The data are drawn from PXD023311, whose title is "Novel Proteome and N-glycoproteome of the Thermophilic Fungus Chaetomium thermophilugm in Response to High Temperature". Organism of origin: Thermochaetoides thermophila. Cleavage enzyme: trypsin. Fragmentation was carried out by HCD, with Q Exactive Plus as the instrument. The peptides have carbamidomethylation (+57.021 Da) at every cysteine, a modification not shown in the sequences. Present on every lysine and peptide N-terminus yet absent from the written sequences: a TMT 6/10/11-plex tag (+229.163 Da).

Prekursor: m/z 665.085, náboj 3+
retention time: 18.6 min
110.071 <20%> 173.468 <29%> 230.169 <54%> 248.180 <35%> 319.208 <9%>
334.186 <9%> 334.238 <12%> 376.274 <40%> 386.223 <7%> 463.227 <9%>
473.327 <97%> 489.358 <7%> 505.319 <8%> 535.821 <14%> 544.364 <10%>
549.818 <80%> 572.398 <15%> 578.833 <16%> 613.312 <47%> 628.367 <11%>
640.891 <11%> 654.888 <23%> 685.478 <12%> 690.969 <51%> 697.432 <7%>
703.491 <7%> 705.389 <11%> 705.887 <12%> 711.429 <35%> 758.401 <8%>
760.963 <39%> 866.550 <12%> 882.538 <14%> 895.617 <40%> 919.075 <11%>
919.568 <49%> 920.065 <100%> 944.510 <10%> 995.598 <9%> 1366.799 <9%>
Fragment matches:
376.274  y1
473.327  y2
572.398  y3
685.478  y4
895.617  y6
690.969  y9^2
613.312  b5
549.818  b8^2
654.888  b10^2
711.429  b11^2
760.963  b12^2
230.169  intact tag
Best hit: GGGPDGAKPILVPK [0.90]
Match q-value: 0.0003; Protein's organism: Chaetomium thermophilum; Neutral mass: 1992.233 Da; Residues whose order the peaks leave open: G1-D5, G6-K8, P9-I10